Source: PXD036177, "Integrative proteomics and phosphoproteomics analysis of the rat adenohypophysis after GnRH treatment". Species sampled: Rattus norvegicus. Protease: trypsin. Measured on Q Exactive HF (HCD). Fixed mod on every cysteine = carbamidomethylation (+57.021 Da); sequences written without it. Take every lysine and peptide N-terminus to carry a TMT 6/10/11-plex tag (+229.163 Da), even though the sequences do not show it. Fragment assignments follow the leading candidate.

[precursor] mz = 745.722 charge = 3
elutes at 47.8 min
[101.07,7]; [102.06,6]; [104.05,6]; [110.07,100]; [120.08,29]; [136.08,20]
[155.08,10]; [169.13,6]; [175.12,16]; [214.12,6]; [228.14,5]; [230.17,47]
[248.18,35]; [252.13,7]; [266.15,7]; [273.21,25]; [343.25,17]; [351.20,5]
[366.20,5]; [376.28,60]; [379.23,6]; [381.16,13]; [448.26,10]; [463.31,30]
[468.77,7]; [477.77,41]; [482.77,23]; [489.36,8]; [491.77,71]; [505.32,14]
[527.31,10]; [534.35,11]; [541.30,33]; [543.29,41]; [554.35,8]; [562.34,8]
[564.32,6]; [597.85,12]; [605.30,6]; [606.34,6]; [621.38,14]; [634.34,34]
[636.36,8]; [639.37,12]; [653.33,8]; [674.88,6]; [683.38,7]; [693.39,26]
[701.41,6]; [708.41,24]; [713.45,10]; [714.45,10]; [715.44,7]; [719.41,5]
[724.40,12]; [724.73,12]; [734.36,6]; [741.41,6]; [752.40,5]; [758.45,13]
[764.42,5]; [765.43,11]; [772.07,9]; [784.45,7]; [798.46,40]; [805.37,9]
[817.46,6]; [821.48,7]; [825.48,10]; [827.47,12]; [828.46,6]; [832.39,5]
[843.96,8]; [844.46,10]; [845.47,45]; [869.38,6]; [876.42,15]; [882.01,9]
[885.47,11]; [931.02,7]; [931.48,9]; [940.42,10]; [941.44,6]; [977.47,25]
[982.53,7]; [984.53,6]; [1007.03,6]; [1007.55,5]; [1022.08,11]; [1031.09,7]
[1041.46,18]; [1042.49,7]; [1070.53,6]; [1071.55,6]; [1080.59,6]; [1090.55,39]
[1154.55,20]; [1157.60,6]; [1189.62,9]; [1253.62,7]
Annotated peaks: y1 +R 175.12; y7 869.38; y8 +A 940.42; y9 +T 1041.46; y10 +L 1154.55; y11 +V 1253.62; b1 +L 343.25; b3 +PN 554.35; b4 +F 701.41; b5 +G 758.45; b6 +S 845.47; b7 +H 982.53; b7 2+ 491.77; b8 2+ +V 541.30; b9 2+ +L 597.85; b12 2+ +TAA 719.41; y5-CH4SO 605.30; y8-CH4SO 876.42; y9-CH4SO 977.47; y10-CH4SO 1090.55; y11-CH4SO 1189.62; y15-H2O 2+ 832.39; b5-NH3 741.41; b6-H2O 827.47; b6-NH3 828.46; b7-H2O 2+ 482.77; b10-H2O 2+ 639.37; b11-H2O 2+ 674.88; Imm-E 102.06; Imm-M 104.05; Imm-H 110.07; Imm-F 120.08; tag ion 230.17
Best match: LPNFGSHVLTAAEM[+15.9949]EAFR
Confidence: 0.99
Competing matches: nothing close
Monoisotopic mass: 2234.1357 Da
Cleavages seen: 12 of 17
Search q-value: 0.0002
Protein match: GTPase activating protein and VPS9 domains 1 (Gapvd1, A0A8I5Y674)
Position in protein: 898-915
Observed mass: 2234.144 Da